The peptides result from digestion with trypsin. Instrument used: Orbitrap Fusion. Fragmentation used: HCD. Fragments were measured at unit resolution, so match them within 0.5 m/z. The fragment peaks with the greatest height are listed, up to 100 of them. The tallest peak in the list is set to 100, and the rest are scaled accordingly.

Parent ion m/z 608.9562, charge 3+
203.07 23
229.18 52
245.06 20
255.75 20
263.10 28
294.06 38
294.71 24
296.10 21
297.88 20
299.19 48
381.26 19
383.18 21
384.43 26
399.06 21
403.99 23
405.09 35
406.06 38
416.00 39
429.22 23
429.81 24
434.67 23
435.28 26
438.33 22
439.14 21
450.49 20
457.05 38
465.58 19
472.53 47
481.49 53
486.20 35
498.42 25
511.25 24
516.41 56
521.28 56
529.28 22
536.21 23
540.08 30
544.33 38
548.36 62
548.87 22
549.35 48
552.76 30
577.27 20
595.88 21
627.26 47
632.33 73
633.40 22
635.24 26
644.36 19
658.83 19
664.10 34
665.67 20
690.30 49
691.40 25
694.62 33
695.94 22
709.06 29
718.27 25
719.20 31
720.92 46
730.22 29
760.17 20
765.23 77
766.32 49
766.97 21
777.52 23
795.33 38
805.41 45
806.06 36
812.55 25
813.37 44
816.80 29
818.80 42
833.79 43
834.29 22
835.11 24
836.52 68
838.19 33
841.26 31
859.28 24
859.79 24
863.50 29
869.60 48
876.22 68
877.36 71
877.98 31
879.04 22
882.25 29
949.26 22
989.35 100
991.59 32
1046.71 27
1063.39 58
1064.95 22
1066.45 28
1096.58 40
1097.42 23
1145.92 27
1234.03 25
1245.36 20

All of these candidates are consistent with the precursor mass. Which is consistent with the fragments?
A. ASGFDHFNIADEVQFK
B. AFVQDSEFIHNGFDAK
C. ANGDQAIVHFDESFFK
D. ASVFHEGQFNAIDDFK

Chosen: A (ASGFDHFNIADEVQFK). b and y ions matched in the spectrum: 15 for A, 5 for B, 5 for C and 9 for D.

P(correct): 99%
Identified fragments: 294.06 y2, 383.18 y6(2+), 521.28 y4, 765.23 y6, 805.41 y13(2+), 833.79 y14(2+), 836.52 y7, 876.22 b8, 877.36 y15(2+), 949.26 y8, 989.35 b9, 1063.39 y9